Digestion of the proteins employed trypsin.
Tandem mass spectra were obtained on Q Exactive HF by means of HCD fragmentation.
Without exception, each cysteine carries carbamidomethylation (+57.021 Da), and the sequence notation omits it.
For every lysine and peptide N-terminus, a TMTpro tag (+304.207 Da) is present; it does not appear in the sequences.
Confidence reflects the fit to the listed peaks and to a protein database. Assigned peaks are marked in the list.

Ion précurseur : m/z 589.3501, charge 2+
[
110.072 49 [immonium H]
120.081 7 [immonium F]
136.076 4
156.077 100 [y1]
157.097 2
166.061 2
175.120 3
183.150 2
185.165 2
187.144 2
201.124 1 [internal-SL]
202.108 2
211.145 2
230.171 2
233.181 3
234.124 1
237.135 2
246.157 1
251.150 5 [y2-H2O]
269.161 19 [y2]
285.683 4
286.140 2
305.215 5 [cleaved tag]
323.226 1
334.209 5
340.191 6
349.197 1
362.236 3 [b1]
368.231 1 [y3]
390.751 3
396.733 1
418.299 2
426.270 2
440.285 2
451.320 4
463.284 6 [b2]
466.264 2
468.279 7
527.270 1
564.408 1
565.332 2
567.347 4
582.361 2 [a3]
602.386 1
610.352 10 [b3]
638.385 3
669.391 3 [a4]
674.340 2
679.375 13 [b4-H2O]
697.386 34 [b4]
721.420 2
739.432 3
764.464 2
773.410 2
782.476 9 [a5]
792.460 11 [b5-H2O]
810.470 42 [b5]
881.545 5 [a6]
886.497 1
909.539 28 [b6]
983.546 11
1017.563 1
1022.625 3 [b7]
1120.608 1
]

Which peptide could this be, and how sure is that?
  GTFSLVIH (high, 99%)

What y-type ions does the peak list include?
y1, y2 and y3.

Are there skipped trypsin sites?
Zero missed sites.

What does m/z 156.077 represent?
Assignment for m/z 156.077: y1, i.e. the last residue (H), charge 1+.